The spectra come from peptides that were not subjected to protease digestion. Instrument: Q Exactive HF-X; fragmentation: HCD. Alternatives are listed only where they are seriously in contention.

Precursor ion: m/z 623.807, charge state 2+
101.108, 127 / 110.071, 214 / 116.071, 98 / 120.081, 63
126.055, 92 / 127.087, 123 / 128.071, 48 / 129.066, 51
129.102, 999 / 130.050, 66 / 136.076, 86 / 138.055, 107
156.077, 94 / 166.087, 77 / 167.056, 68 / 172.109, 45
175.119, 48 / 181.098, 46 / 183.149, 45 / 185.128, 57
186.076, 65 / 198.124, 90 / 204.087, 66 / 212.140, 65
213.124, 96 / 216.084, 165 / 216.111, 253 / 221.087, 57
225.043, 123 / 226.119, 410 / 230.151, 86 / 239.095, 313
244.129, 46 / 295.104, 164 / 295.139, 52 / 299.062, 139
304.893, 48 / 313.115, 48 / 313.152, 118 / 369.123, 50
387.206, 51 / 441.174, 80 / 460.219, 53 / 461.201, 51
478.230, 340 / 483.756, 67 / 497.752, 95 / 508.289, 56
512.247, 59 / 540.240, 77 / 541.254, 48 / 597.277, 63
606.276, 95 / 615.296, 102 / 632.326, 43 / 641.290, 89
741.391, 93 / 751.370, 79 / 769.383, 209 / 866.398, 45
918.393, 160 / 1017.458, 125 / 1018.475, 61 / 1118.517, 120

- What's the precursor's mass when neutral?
  In daltons, 1245.599, from (m/z − 1.00728) × 2.

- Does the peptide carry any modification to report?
  No, none.

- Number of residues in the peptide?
  Residue count: 11.

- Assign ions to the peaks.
  y1 +F	166.087
y4 +PQS	478.230
y5 +H	615.296
y8 +TSD	918.393
y9 +V	1017.458
y10 +T	1118.517
b2 +KT	230.151
b6	632.326
b7 +H	769.383
b9²⁺ +PQ	497.752
y4-H2O	460.219
y4-NH3	461.201
y5-H2O	597.277
b2-H2O	212.140
b2-NH3	213.124
b7-H2O	751.370
a1	101.108
a7	741.391
int. PQS-H2O	295.139
int. PQS	313.152
int. TSDH	441.174
Imm-H	110.071
Imm-F	120.081

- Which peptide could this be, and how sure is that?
  KTVTSDHPQSF 0.99

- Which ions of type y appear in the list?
  y1, y4, y5, y8, y9 and y10.

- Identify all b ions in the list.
  b2, b6, b7 and b9.

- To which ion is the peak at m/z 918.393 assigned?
  m/z 918.393 is labelled y8, which refers to the last 8 residues (TSDHPQSF), charge 1+.

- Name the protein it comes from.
  Beta-galactosidase (HERILL_LOCUS6906, A0A7R8YTT7), residues 404 to 414.